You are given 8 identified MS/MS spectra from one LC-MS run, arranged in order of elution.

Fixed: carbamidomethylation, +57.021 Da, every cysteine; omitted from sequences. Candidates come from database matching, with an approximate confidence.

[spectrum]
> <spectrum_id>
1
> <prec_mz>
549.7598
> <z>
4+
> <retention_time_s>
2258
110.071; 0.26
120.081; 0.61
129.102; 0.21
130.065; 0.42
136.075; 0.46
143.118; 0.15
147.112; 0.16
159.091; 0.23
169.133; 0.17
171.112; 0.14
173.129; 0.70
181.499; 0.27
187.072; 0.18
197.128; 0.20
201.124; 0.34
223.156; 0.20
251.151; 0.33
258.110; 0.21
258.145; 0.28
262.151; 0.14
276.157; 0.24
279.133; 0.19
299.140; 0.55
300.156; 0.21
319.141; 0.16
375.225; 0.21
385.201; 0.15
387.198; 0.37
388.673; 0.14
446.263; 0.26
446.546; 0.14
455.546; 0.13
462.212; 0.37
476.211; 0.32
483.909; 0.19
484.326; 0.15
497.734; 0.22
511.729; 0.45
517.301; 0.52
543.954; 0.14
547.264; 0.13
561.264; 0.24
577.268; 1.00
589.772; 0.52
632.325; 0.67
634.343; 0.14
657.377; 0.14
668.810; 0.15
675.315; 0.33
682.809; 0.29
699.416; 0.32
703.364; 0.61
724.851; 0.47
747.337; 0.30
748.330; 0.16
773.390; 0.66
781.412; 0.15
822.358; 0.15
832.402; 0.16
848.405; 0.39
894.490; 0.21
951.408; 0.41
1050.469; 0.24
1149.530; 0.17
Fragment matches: 110.071 [imm H] | 120.081 [imm F] | 129.102 [y1-H2O] | 147.112 [y1] | 159.091 [imm W] | 258.110 [ADA internal] | 258.145 [y2-H2O] | 276.157 [y2] | 300.156 [AVE internal] | 319.141 [b3] | 375.225 [y3] | 446.263 [y4] | 455.546 [b13+++] | 476.211 [b9++] | 511.729 [b10++] | 517.301 [y5] | 561.264 [b11++] | 589.772 [b12++] | 632.325 [y6] | 682.809 [b13++] | 703.364 [y7] | 747.337 [b14++] | 832.402 [y8] | 951.408 [b9]
Suggested sequence: FGNPHSSSHAVGWEADAAVEK (almost certain)
Calculated mass: 2195.0032 Da
Residues whose order the peaks leave open: F1-N3, P4-H9

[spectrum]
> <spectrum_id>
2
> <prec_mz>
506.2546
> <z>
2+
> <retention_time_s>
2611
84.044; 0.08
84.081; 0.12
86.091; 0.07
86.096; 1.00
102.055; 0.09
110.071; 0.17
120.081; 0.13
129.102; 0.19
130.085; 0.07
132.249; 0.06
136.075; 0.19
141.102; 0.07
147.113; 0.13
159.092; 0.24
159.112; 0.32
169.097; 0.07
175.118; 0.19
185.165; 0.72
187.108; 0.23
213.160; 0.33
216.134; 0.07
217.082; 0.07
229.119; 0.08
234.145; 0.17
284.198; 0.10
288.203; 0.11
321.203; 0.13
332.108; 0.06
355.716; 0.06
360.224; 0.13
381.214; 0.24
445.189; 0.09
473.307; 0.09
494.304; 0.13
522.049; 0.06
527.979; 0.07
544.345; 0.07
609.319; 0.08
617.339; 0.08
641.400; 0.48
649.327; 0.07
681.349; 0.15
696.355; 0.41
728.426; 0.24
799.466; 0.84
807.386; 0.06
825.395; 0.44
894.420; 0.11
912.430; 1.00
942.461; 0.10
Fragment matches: 84.044 [imm E-H2O] | 84.081 [imm K-NH3] | 86.096 [imm L/I] | 102.055 [imm E] | 120.081 [imm F] | 129.102 [y1-H2O] | 130.085 [y1-NH3] | 147.113 [y1] | 159.112 [a2] | 169.097 [b2-H2O] | 187.108 [b2] | 216.134 [y2-H2O] | 217.082 [SE internal] | 229.119 [DL internal] | 234.145 [y2] | 332.108 [ESD internal] | 381.214 [y3] | 445.189 [ESDL internal] | 609.319 [y5] | 696.355 [y6] | 807.386 [y7-H2O] | 825.395 [y7] | 894.420 [y8-H2O] | 912.430 [y8]
Suggested sequence: VSESDLFSK (almost certain)
Calculated mass: 1010.4920 Da
Residues whose order the peaks leave open: D5-L6

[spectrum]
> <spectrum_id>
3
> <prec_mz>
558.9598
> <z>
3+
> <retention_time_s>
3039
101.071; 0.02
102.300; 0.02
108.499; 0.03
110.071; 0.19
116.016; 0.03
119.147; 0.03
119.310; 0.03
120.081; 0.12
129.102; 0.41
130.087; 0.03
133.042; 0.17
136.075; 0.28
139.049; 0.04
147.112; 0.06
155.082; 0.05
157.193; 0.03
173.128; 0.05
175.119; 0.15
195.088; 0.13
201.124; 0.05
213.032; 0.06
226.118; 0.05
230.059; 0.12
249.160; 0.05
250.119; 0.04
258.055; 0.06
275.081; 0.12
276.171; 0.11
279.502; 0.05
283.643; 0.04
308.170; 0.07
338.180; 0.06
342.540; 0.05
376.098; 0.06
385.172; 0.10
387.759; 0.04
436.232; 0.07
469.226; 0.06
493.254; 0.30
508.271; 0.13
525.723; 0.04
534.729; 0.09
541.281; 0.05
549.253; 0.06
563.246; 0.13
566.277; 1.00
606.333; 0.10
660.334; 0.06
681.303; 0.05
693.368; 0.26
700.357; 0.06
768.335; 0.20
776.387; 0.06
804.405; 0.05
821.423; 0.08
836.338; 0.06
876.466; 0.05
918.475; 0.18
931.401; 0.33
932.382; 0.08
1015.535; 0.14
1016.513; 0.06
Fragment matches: 101.071 [imm Q] | 120.081 [imm F] | 175.119 [y1] | 276.171 [b2] | 338.180 [y6-H2O++] | 385.172 [PGET internal] | 436.232 [y3] | 493.254 [y4] | 508.271 [y9++] | 541.281 [b5-H2O] | 606.333 [y5] | 660.334 [b6] | 693.368 [y6] | 700.357 [y13++] | 804.405 [y7-NH3] | 821.423 [y7] | 918.475 [y8] | 1015.535 [y9]
Suggested sequence: FKPGETPPQSLGFNR (almost certain)
Calculated mass: 1673.8526 Da
Residues whose order the peaks leave open: F1-K2, P3-T6, F13-N14

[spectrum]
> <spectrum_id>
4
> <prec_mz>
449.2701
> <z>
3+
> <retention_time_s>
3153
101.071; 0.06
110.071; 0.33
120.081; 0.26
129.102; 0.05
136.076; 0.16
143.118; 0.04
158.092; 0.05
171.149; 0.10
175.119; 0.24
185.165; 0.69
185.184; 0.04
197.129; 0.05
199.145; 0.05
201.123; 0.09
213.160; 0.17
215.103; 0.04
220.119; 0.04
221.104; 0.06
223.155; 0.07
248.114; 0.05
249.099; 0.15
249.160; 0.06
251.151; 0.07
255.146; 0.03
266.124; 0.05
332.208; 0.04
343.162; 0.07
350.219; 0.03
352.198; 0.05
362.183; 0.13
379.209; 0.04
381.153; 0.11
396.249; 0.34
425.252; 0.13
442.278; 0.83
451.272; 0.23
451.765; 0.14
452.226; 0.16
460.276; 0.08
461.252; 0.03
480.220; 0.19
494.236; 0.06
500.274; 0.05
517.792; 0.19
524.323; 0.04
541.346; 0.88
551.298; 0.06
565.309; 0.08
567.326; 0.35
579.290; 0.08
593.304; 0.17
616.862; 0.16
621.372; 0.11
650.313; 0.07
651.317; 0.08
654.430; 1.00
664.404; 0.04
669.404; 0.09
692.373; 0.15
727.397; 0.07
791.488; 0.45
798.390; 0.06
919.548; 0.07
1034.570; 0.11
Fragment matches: 101.071 [imm Q] | 110.071 [imm H] | 158.092 [y1-NH3] | 171.149 [VV-CO internal] | 175.119 [y1] | 185.165 [a2] | 197.129 [VP internal] | 199.145 [VV internal] | 213.160 [b2] | 215.103 [VD internal] | 223.155 [HI-CO internal] | 251.151 [HI internal] | 266.124 [QH internal] | 343.162 [VDQ internal] | 350.219 [HIV internal] | 379.209 [QHI internal] | 381.153 [DQH internal] | 396.249 [y7++] | 425.252 [y4-NH3] | 442.278 [y4] | 451.765 [y8-NH3++] | 460.276 [y8++] | 480.220 [VDQH internal] | 494.236 [DQHI internal] | 517.792 [y9++] | 524.323 [y5-NH3] | 541.346 [y5] | 567.326 [y10++] | 616.862 [y11++] | 654.430 [y6] | 692.373 [b6] | 791.488 [y7] | 919.548 [y8] | 1034.570 [y9]
Suggested sequence: IVVDQHIVPVAR (almost certain)
Calculated mass: 1344.7878 Da
Residues whose order the peaks leave open: P9-A11

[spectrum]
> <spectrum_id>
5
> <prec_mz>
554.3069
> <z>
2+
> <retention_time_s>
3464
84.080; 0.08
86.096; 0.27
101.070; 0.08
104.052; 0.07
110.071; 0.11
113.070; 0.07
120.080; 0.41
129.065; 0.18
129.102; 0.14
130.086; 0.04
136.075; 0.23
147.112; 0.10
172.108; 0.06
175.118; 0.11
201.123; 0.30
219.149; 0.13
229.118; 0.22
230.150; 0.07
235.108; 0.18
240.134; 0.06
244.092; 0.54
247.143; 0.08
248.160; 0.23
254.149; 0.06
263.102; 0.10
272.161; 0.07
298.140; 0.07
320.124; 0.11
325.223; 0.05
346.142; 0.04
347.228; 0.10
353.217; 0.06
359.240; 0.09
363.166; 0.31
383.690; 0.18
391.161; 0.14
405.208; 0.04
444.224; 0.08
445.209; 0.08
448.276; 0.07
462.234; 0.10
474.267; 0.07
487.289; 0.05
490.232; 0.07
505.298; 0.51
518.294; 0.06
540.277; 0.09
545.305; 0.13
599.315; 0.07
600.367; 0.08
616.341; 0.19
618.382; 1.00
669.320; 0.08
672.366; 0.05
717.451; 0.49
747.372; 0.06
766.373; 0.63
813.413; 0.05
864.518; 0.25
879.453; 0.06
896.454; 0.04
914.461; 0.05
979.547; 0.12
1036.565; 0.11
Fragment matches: 84.080 [imm K-NH3] | 86.096 [imm L/I] | 101.070 [a2] | 120.080 [imm F] | 129.065 [b2] | 129.102 [y1-H2O] | 130.086 [y1-NH3] | 147.112 [y1] | 201.123 [TV internal] | 219.149 [FV-CO internal] | 230.150 [y2-H2O] | 235.108 [DF-CO internal] | 244.092 [b3] | 247.143 [FV internal] | 248.160 [y2] | 254.149 [LGT-H2O internal] | 263.102 [DF internal] | 272.161 [LGT internal] | 320.124 [GDF internal] | 347.228 [y3] | 363.166 [a4] | 391.161 [b4] | 448.276 [y4] | 462.234 [a5] | 487.289 [y5-H2O] | 490.232 [b5] | 505.298 [y5] | 545.305 [prec-H2O++] | 600.367 [y6-H2O] | 618.382 [y6] | 717.451 [y7] | 864.518 [y8] | 979.547 [y9] | 1036.565 [y10]
Suggested sequence: AGDFVLGTVTK (almost certain)
Calculated mass: 1106.5972 Da
Residues whose order the peaks leave open: none
Further peaks fit a co-eluting peptide: KIQNDVDTMAADALR, 3+, precursor 554.28. Ions: 175.118 [y1] | 359.240 [y3] | 474.267 [y4] | 599.315 [b5] | 616.341 [y6] | 813.413 [b7] | 914.461 [b8]

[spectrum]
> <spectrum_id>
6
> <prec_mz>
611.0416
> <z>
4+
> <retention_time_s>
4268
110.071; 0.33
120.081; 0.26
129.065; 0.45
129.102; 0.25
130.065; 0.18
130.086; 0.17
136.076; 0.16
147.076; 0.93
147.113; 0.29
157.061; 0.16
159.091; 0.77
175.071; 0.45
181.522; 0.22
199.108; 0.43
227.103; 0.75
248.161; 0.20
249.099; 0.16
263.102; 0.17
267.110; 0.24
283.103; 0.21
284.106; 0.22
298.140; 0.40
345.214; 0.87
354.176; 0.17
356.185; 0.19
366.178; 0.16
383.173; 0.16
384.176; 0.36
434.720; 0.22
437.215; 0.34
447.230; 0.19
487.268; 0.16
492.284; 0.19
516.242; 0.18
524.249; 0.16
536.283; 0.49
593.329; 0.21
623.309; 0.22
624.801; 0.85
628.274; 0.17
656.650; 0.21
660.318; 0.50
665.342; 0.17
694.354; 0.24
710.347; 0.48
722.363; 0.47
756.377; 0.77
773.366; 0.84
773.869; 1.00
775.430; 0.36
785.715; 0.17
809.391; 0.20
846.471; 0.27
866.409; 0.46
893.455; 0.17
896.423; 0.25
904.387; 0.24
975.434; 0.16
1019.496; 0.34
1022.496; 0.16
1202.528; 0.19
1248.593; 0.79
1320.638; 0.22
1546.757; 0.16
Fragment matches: 110.071 [imm H] | 120.081 [imm F] | 129.102 [y1-H2O] | 130.086 [y1-NH3] | 136.076 [imm Y] | 147.076 [a2] | 147.113 [y1] | 157.061 [b2-H2O] | 159.091 [imm W] | 175.071 [b2] | 199.108 [PT internal] | 227.103 [PE internal] | 248.161 [y2] | 249.099 [EH-H2O internal] | 267.110 [EH internal] | 298.140 [PEA internal] | 345.214 [y3] | 366.178 [EHV internal] | 437.215 [GLEH internal] | 447.230 [y7++] | 492.284 [y4] | 593.329 [y5] | 624.801 [y10++] | 656.650 [y16+++] | 660.318 [y11++] | 710.347 [b7] | 773.366 [y13++] | 773.869 [y13++ M+1] | 866.409 [y14++] | 893.455 [y7] | 896.423 [b8] | 975.434 [b17++] | 1022.496 [y8] | 1248.593 [y10]
Suggested sequence: SSGLEHVWPEAPEEHYTFPTK (almost certain)
Calculated mass: 2440.1335 Da
Residues whose order the peaks leave open: G3-E5, H6-V7, P9-E10, P12-E13, H15-Y16

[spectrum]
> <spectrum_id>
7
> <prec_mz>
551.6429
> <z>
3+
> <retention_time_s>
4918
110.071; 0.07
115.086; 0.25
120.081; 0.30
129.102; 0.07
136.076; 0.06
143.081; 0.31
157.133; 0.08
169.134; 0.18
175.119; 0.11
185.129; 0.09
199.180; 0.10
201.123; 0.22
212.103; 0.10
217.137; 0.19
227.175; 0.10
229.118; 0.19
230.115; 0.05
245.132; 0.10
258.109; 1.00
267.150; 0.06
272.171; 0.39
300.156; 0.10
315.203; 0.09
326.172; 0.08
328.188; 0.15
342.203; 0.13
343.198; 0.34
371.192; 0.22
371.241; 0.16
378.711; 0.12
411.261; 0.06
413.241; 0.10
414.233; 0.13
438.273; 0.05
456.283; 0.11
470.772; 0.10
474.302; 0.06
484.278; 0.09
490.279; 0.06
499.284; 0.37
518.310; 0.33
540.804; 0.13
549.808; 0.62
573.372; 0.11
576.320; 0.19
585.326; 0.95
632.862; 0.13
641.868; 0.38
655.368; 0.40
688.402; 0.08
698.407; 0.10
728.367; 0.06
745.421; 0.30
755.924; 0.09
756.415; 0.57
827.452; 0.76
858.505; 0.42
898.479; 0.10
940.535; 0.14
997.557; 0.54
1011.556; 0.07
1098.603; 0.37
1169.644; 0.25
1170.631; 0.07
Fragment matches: 110.071 [imm H] | 115.086 [a2] | 120.081 [imm F] | 143.081 [b2] | 157.133 [LA-CO internal] | 175.119 [y1] | 185.129 [LA internal] | 199.180 [LL-CO internal] | 201.123 [DL-CO internal] | 227.175 [LL internal] | 229.118 [DL internal] | 230.115 [a3] | 258.109 [b3] | 272.171 [y2] | 300.156 [ADL internal] | 328.188 [y5++] | 342.203 [DLL internal] | 343.198 [a4] | 371.192 [b4] | 371.241 [y3] | 378.711 [y6++] | 413.241 [ADLL internal] | 414.233 [y7++] | 456.283 [a5] | 470.772 [y8++] | 484.278 [b5] | 490.279 [y9-H2O++] | 499.284 [y9++] | 518.310 [y4] | 540.804 [y10-H2O++] | 549.808 [y10++] | 576.320 [y11-H2O++] | 585.326 [y11++] | 632.862 [y12-H2O++] | 641.868 [y12++] | 655.368 [y5] | 698.407 [y13++] | 755.924 [y14++] | 756.415 [y6] | 827.452 [y7] | 940.535 [y8] | 997.557 [y9] | 1098.603 [y10] | 1169.644 [y11]
Suggested sequence: AADLLATGLATHFVPR (almost certain)
Calculated mass: 1651.9046 Da
Residues whose order the peaks leave open: none

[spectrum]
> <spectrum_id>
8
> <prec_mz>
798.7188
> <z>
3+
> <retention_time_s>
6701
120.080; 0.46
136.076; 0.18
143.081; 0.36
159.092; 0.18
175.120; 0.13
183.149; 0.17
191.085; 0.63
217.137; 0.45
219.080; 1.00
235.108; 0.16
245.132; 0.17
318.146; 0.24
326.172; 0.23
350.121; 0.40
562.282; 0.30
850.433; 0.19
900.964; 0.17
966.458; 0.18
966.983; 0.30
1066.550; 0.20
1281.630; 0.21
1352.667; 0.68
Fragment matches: 120.080 [imm F] | 191.085 [a2] | 217.137 [MI-CO internal] | 219.080 [b2] | 235.108 [SF internal] | 245.132 [MI internal] | 350.121 [b3] | 562.282 [y6] | 850.433 [y16++] | 900.964 [y17++] | 1281.630 [y12] | 1352.667 [y13]
Suggested sequence: SMMIMTSFIADTFDKIASEAGK (highly likely)
Calculated mass: 2393.1317 Da
Residues whose order the peaks leave open: S1-M2, I4-M5, S7-I9, D11-I16, A17-K22

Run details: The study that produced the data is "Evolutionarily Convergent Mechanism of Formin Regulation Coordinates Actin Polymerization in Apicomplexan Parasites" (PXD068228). The sample was sourced from Toxoplasma gondii ME49. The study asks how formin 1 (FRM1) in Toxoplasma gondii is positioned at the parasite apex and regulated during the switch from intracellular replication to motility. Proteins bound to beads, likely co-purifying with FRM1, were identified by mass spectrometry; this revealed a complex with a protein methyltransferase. Enzymatic digestion was performed using trypsin. The experiment used Orbitrap Eclipse as its mass spectrometer.